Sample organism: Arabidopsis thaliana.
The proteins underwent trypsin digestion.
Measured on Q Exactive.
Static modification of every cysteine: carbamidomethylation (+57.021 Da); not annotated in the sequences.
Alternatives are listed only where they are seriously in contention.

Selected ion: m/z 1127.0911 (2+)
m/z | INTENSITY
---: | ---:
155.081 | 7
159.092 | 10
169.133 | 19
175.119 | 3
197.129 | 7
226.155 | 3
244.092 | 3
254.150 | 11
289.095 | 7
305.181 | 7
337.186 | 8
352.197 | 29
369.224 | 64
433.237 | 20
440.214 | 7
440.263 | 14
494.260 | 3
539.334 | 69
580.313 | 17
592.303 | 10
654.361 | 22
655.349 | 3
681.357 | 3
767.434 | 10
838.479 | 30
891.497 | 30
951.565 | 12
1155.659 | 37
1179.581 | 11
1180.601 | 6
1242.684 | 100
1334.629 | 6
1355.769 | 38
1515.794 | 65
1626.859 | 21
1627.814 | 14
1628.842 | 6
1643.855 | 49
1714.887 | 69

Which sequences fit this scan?
VGEGPVAQCISGFIALDVAPPR
Reliability: 99%
Runners-up: nothing close

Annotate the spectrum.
{"155.081": "internal GP", "169.133": "internal PV-CO", "175.119": "y1", "197.129": "internal PV", "244.092": "internal GEG", "254.150": "internal GPV", "289.095": "internal QC", "352.197": "y3-NH3", "369.224": "y3", "440.214": "b5", "440.263": "y4", "539.334": "y5", "592.303": "b7-H2O", "654.361": "y6", "767.434": "y7", "838.479": "y8", "951.565": "y9", "1155.659": "y11", "1242.684": "y12", "1355.769": "y13", "1515.794": "y14", "1643.855": "y15", "1714.887": "y16"}

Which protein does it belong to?
Aspartic proteinase A1 (APA1, O65390), residues 454 to 475 (not unique: other genes encoding it, 3).

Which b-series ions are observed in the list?
b5.